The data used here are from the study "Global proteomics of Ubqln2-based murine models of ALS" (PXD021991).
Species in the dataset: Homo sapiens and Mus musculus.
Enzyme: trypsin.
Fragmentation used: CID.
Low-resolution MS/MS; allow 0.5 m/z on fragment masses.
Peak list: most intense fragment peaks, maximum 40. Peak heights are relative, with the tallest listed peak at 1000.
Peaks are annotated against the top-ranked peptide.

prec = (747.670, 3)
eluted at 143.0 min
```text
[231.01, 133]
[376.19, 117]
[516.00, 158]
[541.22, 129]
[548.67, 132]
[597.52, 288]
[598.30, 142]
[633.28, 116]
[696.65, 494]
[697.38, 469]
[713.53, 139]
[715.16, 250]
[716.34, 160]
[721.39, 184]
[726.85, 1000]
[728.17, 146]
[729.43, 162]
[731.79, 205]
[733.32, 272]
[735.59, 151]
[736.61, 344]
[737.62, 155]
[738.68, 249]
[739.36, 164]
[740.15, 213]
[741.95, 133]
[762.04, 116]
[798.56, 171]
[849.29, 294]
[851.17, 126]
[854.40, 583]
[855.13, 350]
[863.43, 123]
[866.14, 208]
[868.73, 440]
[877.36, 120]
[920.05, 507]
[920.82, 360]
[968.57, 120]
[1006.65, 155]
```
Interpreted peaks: 231.01 = y2, 762.04 = y7, 849.29 = y8, 696.65 = b10²⁺, 854.40 = b13²⁺, 920.05 = b14²⁺, 968.57 = b15-H2O²⁺, 741.95 = prec-H2O³⁺
Best candidate: [+229.1629]-DPC[+57.0215]SYEVLQASDIMDGPD (60%)